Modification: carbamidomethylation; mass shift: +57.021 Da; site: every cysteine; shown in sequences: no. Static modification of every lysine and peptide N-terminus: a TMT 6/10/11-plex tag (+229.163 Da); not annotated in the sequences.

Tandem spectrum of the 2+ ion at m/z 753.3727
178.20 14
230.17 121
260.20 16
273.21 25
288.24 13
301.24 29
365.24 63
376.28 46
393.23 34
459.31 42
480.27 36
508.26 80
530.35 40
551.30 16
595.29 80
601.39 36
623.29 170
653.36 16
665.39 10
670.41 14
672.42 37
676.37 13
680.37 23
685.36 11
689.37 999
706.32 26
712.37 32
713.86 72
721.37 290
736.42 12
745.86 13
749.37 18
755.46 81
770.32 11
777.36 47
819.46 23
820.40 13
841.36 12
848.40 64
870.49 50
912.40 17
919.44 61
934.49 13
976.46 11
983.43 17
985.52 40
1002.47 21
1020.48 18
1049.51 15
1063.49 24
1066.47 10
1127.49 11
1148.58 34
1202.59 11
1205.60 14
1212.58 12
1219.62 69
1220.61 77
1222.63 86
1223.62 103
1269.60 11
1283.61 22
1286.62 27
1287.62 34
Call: YDDM[+15.9949]AAAM[+15.9949]K, confident, 99%
Modified residues: oxidation on M4 and oxidation on M8; Calculated mass: 1504.7307 Da; Precursor mass error: +0.1 ppm; Explained intensity: 40%; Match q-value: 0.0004; Neutral mass: 1504.731 Da; Order not fixed by the main ion series: none
Annotated peaks: 230.17 = tag ion; 365.24 = a1; 376.28 = y1; 393.23 = b1; 459.31 = y2-CH4SO; 480.27 = a2; 508.26 = b2; 530.35 = y3-CH4SO; 595.29 = a3; 601.39 = y4-CH4SO; 623.29 = b3; 665.39 = y4; 672.42 = y5-CH4SO; 706.32 = b4-CH4SO; 721.37 = p-CH4SO²⁺; 736.42 = y5; 770.32 = b4; 777.36 = b5-CH4SO; 819.46 = y6-CH4SO; 841.36 = b5; 848.40 = b6-CH4SO; 912.40 = b6; 919.44 = b7-CH4SO; 934.49 = y7-CH4SO; 983.43 = b7; 1049.51 = y8-CH4SO; 1066.47 = b8-CH4SO

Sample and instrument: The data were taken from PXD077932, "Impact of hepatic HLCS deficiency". Organism: Mus musculus. Conditions of this sample: run type: fraction series; material: liver; genotype: Hlcs floxed; time: 24 h fasted; tmt mix: eGFP-injected control and iCre-injected Hlcs liver knockout; fraction: 19. Digestion was done with trypsin. These are HCD spectra acquired on Orbitrap Fusion Lumos.